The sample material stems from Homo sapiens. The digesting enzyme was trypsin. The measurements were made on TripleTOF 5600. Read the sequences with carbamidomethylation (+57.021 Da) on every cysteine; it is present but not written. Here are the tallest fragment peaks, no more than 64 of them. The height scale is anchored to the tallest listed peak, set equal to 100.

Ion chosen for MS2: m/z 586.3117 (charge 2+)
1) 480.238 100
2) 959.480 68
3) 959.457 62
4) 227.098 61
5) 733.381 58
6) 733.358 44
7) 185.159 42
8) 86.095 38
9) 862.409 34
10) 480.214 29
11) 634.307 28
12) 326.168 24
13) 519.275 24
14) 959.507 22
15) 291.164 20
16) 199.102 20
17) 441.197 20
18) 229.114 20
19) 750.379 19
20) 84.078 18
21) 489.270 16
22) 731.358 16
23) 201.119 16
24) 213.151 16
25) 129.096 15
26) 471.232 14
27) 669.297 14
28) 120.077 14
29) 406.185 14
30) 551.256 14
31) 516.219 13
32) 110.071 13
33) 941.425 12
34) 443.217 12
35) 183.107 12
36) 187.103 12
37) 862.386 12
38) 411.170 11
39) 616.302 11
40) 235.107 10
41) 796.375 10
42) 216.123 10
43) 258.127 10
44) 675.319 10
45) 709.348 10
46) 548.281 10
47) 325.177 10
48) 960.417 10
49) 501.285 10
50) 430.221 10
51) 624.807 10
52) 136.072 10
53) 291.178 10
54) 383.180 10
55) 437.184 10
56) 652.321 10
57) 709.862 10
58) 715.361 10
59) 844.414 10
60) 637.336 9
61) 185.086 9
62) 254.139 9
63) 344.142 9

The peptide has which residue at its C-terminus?
It is lysine (K).

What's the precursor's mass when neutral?
Using (m/z − 1.00728) × 2, the mass is 1170.609 Da.

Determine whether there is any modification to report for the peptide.
No.

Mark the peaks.
y3: 291.16
y4: 406.19
y5: 519.28
y6: 634.31
y7: 733.38
y8: 862.41
y9: 959.46
y9^2: 480.24
y2-NH3: 187.10
y6-H2O: 616.30
y7-H2O: 715.36
y8-H2O: 844.41
y9-H2O^2: 471.23
internal PEV: 326.17
internal EVD: 344.14
internal PEVD: 441.20
imm L/I: 86.10

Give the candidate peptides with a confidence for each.
1) VLPEVDLDSGK (confidence 0.99)

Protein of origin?
Zinc finger protein 532 (ZNF532, Q9HCE3), residues 380 to 390.

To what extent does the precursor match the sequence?
With a calculated m/z of 586.3139, the error comes to -3.7 ppm.

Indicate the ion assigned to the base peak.
m/z 480.238 is y9^2: the last 9 residues (PEVDLDSGK), charge 2+.